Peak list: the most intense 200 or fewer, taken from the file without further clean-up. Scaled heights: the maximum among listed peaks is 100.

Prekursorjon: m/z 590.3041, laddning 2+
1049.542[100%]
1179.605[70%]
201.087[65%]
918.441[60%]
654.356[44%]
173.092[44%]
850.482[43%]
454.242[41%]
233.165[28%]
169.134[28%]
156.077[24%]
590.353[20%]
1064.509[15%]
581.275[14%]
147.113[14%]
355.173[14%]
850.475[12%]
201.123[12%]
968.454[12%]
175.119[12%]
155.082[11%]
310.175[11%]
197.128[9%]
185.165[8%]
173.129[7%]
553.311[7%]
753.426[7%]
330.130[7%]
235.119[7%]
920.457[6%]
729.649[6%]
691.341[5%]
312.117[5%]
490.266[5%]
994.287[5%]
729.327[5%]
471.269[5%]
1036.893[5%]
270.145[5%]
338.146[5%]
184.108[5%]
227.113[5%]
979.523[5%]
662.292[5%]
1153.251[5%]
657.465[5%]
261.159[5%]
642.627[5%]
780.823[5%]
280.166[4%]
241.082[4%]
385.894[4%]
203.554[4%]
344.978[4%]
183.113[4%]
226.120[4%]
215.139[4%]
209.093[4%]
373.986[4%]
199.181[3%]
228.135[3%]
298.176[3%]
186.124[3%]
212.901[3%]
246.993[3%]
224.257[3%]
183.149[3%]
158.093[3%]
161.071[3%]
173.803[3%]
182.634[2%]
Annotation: 156.077 is y(1), 227.113 is y(2), 355.173 is y(3), 454.242 is y(4), 553.311 is y(5), 654.356 is y(6), 753.426 is y(7), 850.475 is y(8), 979.523 is y(9), 490.266 is y(9)^2, 201.087 is b(2), 330.130 is b(3), 338.146 is y(3)-17, 312.117 is b(3)-18, 173.092 is a(2), 1179.605 is precursor, 280.166 is PVT-18 internal, 298.176 is PVT internal
Candidates:
#1 AEEPVTVVQAH 99%
Mods: none
Molecular formula: C51H82N14O18
Precursor error: +0.4 ppm
Matched intensity: 40%
Bond coverage: 9 of 10
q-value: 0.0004
Organism: Mus musculus
Cleavage: one end was not made by the enzyme

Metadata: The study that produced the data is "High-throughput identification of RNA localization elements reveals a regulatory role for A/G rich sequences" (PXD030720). The sample was prepared from Mus musculus. The sample: material: RNA pull-down eluate from differentiated neuronal cell lysate; extract: desthiobiotinylated RNA affinity purification. The enzyme used for digestion was trypsin. Acquisition was done on Q Exactive HF. Processing: isotope clusters collapsed and converted to charge 1; other peaks left as measured.